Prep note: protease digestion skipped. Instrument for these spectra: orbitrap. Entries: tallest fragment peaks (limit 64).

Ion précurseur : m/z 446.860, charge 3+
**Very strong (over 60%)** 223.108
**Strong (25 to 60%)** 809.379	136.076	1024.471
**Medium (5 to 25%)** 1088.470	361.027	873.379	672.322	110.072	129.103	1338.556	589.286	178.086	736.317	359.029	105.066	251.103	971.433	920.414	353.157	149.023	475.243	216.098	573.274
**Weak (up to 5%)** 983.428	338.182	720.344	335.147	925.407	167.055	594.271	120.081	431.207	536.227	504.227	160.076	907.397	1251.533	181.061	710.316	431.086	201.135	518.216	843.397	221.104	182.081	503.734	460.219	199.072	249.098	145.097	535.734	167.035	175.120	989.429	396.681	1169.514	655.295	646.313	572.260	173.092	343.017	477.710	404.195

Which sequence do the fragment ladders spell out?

Precursor: m/z 446.860; charge: 3+; neutral mass: 1337.558 Da.

y ions read from the C-terminal end; the starting point is water plus a proton (19.018):
y1 182.081: +163.063 = Y
y2 338.182: +156.101 = R
y3 475.243: +137.061 = H
y4 589.286: +114.043 = N
y5 736.317: +147.031 = M(+15.99)
y6 873.379: +137.062 = H
y8 1088.470: +215.091 = possibly N + T, or Q + S (order not shown)
y9 1251.533: +163.063 = Y
End of the y ladder to MH+: 87.03 = S

These steps get as far as SY<gap 215.091>HM[+15.9949]NHRY, leaving the gaps open.

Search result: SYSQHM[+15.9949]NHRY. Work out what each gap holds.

215.091 = SQ (calculated 215.091)
Whole peptide: calculated 1337.557 Da, measured 1337.558.

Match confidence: almost certain
Explained peaks:
y1	182.08
y2	338.18
y3	475.24
y4	589.29
y5	736.32
y6	873.38
y8	1088.47
y9	1251.53
b2	251.10
y4-NH3	572.26
y5-CH4SO	672.32
y6-CH4SO	809.38
y8-CH4SO	1024.47
y8-H2O²⁺	535.73
y8-NH3²⁺	536.23
a2	223.11
SQ internal	216.10
SQH-H2O internal	335.15
SQH internal	353.16
imm. H	110.07
imm. Y	136.08